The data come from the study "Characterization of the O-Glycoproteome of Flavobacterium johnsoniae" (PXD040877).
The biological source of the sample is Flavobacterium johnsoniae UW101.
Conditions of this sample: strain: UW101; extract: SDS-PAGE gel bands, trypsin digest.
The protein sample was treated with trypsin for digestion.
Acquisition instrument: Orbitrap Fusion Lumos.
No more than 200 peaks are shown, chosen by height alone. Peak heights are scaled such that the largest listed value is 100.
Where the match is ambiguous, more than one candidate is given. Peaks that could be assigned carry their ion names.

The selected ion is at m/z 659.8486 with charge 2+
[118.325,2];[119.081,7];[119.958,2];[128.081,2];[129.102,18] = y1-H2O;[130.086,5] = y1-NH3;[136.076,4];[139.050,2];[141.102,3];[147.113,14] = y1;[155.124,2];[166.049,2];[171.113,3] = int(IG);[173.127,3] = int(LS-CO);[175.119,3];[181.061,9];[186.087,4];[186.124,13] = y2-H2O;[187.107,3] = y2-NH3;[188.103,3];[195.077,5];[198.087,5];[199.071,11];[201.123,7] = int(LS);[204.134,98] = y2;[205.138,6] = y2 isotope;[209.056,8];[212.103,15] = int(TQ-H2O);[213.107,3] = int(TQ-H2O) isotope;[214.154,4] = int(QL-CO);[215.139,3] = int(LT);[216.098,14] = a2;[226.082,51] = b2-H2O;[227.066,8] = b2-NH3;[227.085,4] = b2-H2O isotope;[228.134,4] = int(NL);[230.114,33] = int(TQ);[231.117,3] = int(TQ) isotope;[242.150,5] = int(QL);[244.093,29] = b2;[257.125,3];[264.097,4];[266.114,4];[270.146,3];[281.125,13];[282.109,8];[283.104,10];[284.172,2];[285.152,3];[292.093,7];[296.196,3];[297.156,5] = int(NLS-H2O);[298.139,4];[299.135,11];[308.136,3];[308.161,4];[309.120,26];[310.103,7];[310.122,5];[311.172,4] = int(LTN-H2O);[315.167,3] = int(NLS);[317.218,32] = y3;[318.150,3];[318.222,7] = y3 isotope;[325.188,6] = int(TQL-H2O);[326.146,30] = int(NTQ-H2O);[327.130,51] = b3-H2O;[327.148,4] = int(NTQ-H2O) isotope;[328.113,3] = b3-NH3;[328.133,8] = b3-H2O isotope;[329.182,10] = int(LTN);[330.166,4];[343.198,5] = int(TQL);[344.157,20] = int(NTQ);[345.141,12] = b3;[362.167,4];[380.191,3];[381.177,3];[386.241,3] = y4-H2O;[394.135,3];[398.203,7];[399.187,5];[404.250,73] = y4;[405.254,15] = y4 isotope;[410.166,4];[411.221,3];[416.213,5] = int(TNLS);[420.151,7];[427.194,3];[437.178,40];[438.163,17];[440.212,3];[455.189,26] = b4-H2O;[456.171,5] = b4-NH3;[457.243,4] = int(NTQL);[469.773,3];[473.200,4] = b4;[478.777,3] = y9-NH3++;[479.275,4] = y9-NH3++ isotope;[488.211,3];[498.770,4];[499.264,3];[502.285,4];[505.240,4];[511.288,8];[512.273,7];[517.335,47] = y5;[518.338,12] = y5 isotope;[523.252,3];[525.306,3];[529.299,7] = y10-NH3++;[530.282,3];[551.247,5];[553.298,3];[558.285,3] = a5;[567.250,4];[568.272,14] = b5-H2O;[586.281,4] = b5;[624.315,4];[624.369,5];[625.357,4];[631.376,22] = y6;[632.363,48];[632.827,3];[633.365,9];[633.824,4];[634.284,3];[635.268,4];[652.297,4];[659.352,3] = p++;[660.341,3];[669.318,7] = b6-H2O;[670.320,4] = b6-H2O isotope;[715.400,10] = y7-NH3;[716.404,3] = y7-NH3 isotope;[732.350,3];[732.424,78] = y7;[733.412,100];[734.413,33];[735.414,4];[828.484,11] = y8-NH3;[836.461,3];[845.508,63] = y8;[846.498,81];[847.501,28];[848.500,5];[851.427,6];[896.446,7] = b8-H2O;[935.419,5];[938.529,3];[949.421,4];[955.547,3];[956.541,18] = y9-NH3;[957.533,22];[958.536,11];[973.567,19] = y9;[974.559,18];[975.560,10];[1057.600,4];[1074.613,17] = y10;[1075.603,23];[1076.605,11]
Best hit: ENTQLTNLSIGK at M+1
Estimated confidence: medium
Competing matches: ENTQLTN(+0.98)LSIGK (very low)
Either deamidation, or the instrument picked a heavier isotope.
Measured neutral mass: 1317.683 Da (M+1 peak)